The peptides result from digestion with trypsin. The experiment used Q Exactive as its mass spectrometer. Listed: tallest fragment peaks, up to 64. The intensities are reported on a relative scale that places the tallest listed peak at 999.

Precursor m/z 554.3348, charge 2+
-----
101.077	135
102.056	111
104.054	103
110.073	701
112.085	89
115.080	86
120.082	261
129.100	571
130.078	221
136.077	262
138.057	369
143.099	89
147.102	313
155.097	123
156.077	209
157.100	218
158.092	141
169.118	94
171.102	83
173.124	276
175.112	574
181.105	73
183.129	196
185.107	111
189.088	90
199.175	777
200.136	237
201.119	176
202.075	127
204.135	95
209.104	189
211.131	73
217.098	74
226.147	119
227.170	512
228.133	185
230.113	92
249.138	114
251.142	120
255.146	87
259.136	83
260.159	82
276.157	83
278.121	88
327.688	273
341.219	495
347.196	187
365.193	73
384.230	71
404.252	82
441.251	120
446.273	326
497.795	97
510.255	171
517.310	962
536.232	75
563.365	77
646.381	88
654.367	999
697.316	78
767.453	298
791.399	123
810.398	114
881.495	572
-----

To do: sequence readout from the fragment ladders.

Precursor at m/z 554.3348 and 2+, hence neutral mass 1106.655 Da.

y ladder from the C-terminus, baseline water + proton = 19.018:
y? 446.273: +427.255 = a gap of unknown composition
y? 517.310: +71.037 = A
y? 654.367: +137.057 = H
y? 767.453: +113.086 = L/I
y? 881.495: +114.042 = N
The last y ion falls 226.17 short of MH+, which corresponds to possibly L/I + L/I

These singly charged ions give only part of the sequence: {226.17}NLHA{427.255}. L is written for L/I.

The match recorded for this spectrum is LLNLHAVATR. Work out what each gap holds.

226.17: LL, 226.168 by calculation
427.255: VATR, 427.254 by calculation
Total: 1106.656 Da calculated, 1106.655 Da from the precursor.

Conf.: confident
Annotation:
654.367	y6
517.310	y5
110.073	imm. H
881.495	y8
341.219	b3
446.273	y4
767.453	y7
327.688	y6²⁺
158.092	y1-NH3
441.251	y8²⁺
497.795	y9²⁺
365.193	int. NLH
384.230	y7²⁺